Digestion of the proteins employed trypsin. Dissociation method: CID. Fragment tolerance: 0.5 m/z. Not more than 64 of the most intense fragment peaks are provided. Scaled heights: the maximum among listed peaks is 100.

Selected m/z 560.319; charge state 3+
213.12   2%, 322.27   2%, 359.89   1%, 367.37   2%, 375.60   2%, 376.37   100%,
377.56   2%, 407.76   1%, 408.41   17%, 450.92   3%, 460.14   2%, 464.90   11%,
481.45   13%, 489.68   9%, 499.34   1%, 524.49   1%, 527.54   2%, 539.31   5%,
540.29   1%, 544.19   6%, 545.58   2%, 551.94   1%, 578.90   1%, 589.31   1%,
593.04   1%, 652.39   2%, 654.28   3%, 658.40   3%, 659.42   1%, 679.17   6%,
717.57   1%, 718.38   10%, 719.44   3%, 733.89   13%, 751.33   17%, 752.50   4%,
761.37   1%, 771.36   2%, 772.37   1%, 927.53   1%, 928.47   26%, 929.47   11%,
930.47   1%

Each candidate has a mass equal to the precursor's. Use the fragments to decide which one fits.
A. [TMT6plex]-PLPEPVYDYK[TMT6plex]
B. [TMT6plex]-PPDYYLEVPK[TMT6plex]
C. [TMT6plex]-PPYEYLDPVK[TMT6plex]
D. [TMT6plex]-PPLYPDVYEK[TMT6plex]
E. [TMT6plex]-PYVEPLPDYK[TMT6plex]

Pick E, [TMT6plex]-PYVEPLPDYK[TMT6plex]. The matched b and y ions number 3 for A, 4 for B, 1 for C, 1 for D and 9 for E.

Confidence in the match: 0.99
Assignments:
y1 or y4++: 376.37
b5++: 408.41
b6++: 464.90
y6++: 481.45
y2: 539.31
y2 iso1: 540.29
y3: 654.28
b4: 718.38
b4 iso1: 719.44
y4: 751.33
y4 iso1: 752.50
b6: 928.47
b6 iso1: 929.47